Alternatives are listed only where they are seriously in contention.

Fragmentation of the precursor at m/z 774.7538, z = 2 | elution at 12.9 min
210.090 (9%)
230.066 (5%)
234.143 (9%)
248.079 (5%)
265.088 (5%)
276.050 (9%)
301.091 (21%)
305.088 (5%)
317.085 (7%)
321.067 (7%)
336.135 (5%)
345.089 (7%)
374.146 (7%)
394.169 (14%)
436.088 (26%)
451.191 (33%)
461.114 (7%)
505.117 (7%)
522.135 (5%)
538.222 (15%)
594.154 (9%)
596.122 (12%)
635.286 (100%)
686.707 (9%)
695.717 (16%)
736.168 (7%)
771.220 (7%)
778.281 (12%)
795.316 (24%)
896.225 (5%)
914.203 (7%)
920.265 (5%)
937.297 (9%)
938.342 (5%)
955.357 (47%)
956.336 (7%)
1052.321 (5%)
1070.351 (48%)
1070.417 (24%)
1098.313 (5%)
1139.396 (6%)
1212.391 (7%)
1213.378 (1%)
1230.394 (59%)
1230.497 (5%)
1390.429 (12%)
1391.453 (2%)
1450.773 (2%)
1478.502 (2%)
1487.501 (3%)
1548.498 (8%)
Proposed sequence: ASC(cam)C(cam)DC(cam)C(cam)PSGC(cam)SK
Probability correct: 99%
Mods: carbamidomethylation on C3, carbamidomethylation on C4, carbamidomethylation on C6, carbamidomethylation on C7 and carbamidomethylation on C11
Precursor mass error: -0.1 ppm
Intensity explained: 73%
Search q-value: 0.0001
From protein: Metallothionein A (mta, P68503)
Order not fixed by the main ion series: A1-S2, S12-K13
Peak assignments: 635.286 = y6, 1230.394 = y10, 1070.351 = y9, 955.357 = y8, 451.191 = y4, 795.316 = y7, 301.091 = b3-H2O, 695.717 = y11^2, 538.222 = y5, 394.169 = y3, 778.281 = y7-NH3, 1390.429 = y11, 596.122 = internal C(cam)C(cam)DC(cam), 234.143 = y2, 594.154 = b5, 686.707 = y11-H2O^2, 1548.498 = precursor, 321.067 = internal C(cam)C(cam), 736.168 = b6-H2O, 914.203 = b7, 1212.391 = y10-H2O, 305.088 = internal SGC(cam), 896.225 = b7-H2O, 1098.313 = b9, 1213.378 = y10-NH3

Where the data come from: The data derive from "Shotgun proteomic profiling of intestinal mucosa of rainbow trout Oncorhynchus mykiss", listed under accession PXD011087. Organism: Oncorhynchus mykiss. Rainbow trout were bath-exposed to Yersinia ruckeri biotype 1 (CSF007-82) or biotype 2 (A7959-11), or mock-exposed to sterile broth, and the posterior intestinal mucosa was sampled to profile proteome changes. Pools of three fish form three biological replicates per group; these runs are the information-dependent acquisition runs at 3 days post exposure. Peptides were generated by digestion with trypsin. Data acquired on TripleTOF 5600.